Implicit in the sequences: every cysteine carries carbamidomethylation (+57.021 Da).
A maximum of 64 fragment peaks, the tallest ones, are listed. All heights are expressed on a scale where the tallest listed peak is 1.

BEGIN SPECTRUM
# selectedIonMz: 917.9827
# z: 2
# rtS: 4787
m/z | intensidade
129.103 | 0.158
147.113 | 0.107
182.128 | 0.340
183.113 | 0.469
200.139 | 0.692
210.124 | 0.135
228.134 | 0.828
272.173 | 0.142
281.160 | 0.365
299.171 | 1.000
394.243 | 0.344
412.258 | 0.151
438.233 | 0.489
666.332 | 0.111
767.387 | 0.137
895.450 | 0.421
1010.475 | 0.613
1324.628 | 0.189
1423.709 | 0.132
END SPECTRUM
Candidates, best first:
#1 QVAIVGASVN[Deamidated]GATLDGSFK, 0.99
Elemental formula: C80H131N21O28
Calculated monoisotopic mass: 1833.9472 Da
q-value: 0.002
Observed mass: 1833.951 Da
Interpreted peaks: 129.103: y1-H2O | 147.113: y1 | 200.139: a2 | 210.124: b2-H2O | 228.134: b2 | 281.160: b3-H2O | 299.171: b3 | 394.243: b4-H2O | 412.258: b4 | 438.233: y4 | 767.387: y7 | 895.450: y9 | 1010.475: y10 | 1324.628: y14 | 1423.709: y15

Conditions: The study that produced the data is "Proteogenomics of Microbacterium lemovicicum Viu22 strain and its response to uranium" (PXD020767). Sample origin: Microbacterium sp. LEw-1055. The sample: strain: Viu22. Protein cleavage by trypsin. The mass spectrometer was Q Exactive HF.